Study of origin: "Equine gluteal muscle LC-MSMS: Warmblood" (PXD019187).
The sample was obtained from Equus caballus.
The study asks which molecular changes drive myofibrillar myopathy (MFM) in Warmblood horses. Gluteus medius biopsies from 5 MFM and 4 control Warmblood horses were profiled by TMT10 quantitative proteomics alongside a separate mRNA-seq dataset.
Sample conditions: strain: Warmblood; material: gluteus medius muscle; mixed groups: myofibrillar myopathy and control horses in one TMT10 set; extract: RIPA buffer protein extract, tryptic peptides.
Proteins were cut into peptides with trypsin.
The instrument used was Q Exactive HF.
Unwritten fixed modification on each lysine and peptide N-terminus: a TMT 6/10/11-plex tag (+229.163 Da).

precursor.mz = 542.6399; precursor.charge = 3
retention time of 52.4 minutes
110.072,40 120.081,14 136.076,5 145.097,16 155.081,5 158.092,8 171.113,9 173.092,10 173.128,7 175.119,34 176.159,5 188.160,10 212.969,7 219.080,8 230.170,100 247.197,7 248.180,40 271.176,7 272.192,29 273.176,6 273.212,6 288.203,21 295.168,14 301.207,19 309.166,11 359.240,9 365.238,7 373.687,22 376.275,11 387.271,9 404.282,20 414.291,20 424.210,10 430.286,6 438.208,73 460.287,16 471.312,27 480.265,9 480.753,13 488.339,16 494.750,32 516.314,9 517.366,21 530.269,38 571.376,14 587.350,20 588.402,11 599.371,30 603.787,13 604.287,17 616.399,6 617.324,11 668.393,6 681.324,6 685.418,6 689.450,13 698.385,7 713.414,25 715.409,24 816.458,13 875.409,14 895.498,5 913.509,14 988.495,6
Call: ALGQNPTQAEVLR, probability 0.99
Calculated mass: 1624.9100 Da | Matched intensity: 39% | Bond coverage: 12 of 12 | Source protein: Myosin light chain 3 (MYL3, A0A9L0TG32) | Organism: Equus caballus | Neutral mass: 1624.898 Da
Marked peaks:
m/z 230.170: tag ion
m/z 175.119: y1
m/z 599.371: b4
m/z 471.312: b3
m/z 713.414: b5
m/z 715.409: y6
m/z 288.203: y2
m/z 414.291: b2
m/z 587.350: y5
m/z 301.207: b1
m/z 571.376: a4
m/z 913.509: y8
m/z 816.458: y7
m/z 387.271: y3
m/z 516.314: y4
m/z 158.092: y1-NH3
m/z 271.176: y2-NH3
m/z 698.385: y6-NH3
m/z 685.418: a5
m/z 273.212: a1
m/z 895.498: y8-H2O